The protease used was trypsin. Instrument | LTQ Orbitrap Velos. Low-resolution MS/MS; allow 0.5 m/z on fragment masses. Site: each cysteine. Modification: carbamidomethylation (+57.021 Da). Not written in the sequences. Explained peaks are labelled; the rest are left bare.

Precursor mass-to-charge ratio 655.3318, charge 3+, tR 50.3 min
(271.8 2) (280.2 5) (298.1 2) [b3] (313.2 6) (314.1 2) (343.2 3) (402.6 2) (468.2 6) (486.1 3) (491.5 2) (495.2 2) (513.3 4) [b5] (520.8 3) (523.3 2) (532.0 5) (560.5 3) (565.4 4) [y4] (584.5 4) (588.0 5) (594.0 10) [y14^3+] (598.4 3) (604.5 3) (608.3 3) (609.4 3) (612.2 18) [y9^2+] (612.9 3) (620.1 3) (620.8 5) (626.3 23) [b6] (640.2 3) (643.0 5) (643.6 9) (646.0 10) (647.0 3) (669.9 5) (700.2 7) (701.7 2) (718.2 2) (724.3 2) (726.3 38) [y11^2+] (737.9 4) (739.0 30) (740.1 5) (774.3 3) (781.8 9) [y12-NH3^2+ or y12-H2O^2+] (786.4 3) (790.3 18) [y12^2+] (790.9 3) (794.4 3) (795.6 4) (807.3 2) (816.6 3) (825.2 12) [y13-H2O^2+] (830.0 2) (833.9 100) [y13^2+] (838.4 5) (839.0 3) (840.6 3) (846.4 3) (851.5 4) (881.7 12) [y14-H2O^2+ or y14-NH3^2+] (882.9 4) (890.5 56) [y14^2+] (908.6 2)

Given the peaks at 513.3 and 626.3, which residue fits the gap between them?
The match is leucine or isoleucine (L/I): gap 113.0, residue mass 113.1.

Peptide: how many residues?
16 residues long.

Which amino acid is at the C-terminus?
R (arginine).

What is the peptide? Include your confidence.
SPISQLDCLNRDNYIR
Chance of being right: 0.99